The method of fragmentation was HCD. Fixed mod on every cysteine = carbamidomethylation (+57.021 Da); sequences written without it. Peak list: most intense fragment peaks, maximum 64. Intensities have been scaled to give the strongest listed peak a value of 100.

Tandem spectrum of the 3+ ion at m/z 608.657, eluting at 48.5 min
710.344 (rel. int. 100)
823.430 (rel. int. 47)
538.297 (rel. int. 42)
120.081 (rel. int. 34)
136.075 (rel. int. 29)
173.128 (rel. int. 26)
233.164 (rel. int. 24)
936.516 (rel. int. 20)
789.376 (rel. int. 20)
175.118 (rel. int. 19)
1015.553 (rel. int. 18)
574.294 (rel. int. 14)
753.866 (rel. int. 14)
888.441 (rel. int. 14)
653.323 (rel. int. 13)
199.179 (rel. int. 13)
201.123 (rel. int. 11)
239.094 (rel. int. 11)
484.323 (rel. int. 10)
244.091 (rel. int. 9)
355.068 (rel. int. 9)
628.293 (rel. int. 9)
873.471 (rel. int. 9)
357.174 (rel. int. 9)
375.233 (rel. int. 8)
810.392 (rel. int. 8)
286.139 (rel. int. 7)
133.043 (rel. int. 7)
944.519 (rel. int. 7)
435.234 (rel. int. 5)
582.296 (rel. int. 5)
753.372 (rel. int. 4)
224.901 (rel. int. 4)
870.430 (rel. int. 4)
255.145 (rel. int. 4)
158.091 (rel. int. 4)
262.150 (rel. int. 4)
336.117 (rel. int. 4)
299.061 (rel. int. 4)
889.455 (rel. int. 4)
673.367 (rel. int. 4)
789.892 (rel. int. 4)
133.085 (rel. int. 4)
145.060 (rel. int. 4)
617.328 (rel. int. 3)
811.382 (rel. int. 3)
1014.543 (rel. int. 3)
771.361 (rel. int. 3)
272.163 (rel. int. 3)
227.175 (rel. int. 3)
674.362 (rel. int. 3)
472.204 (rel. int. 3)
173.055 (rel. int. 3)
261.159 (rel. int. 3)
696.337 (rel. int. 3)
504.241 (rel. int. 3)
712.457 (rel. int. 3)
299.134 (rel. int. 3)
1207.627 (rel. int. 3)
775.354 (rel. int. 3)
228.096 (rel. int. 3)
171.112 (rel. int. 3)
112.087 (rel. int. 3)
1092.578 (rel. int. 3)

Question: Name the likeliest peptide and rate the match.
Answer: FLN(deam)GALDGVILGDYLSR
Reliability: near certain

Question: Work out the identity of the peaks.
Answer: 112.087 (immonium R-NH3), 120.081 (immonium F), 136.075 (immonium Y), 145.060 (internal N(deam)G-CO), 158.091 (y1-NH3+), 171.112 (internal LG), 173.055 (internal N(deam)G), 173.128 (internal LS-CO), 175.118 (y1+), 199.179 (internal IL-CO), 201.123 (internal LS), 227.175 (internal IL), 233.164 (a2+), 244.091 (internal N(deam)GA), 261.159 (b2+), 262.150 (y2+), 286.139 (internal LN(deam)G), 336.117 (internal GDY), 357.174 (internal LN(deam)GA), 375.233 (y3+), 504.241 (b5+), 538.297 (y4+), 617.328 (b6+), 653.323 (y5+), 710.344 (y6+), 771.361 (b8-H2O+), 789.376 (b8+), 823.430 (y7+), 870.430 (b9-H2O+), 888.441 (b9+), 936.516 (y8+), 1207.627 (y11+)

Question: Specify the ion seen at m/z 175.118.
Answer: The signal at m/z 175.118 is annotated y1+: the last residue (R), charge 1+.

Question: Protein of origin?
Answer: N-acetylmuramoyl-L-alanine amidase (PGLYRP2, Q96PD5), residues 272 to 288.

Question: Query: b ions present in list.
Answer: b2, b5, b6, b8 and b9.